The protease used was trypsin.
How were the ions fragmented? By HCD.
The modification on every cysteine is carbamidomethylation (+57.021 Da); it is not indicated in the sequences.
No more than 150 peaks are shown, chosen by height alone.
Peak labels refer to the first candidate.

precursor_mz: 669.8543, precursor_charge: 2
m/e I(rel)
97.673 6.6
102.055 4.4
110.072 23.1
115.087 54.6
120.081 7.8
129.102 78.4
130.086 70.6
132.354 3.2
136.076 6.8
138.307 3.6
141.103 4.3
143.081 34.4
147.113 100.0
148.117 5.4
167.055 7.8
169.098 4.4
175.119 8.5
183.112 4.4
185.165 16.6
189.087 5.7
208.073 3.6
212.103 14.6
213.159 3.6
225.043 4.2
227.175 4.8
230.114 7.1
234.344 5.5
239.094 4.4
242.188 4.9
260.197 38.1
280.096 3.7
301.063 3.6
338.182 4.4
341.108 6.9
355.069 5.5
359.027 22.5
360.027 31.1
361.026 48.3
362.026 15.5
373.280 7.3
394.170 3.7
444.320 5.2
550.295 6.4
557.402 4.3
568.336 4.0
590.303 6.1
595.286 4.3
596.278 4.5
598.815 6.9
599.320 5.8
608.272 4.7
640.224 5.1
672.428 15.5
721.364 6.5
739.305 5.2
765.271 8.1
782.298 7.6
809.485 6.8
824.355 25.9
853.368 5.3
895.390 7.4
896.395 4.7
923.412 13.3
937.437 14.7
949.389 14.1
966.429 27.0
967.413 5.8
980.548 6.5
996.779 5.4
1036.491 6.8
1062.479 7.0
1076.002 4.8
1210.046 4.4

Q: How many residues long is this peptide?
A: A total of 12 residues.

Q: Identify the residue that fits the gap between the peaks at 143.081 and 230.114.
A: Gap 87.033: serine (S), residue mass 87.032.

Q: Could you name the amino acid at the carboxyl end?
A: That is lysine (K).

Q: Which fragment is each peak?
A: {"147.113": "y1+ +K", "260.197": "y2+ +I", "373.280": "y3+ +L", "444.320": "y4+ +A", "557.402": "y5+ +I", "672.428": "y6+ +D", "809.485": "y7+ +H", "980.548": "y9+ +GN", "598.815": "y11++ +SE", "143.081": "b1+ +[Carbamyl]-V", "230.114": "b2+ +S", "782.298": "b7+", "895.390": "b8+ +I", "966.429": "b9+ +A", "129.102": "y1-H2O+", "130.086": "y1-NH3+", "242.188": "y2-H2O+", "590.303": "y11-NH3++", "212.103": "b2-H2O+", "1062.479": "b10-NH3+", "115.087": "a1+", "227.175": "int(LI)", "102.055": "immonium E", "110.072": "immonium H", "148.117": "y1+ isotope", "599.320": "y11++ isotope", "896.395": "b8+ isotope"}

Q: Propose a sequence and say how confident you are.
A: [Carbamyl]-VSEGNHDIALIK
Certainty: high

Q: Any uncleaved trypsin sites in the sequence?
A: Missed cleavages: none.

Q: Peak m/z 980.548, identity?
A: m/z 980.548 is y9+: the last 9 residues (GNHDIALIK), charge 1+.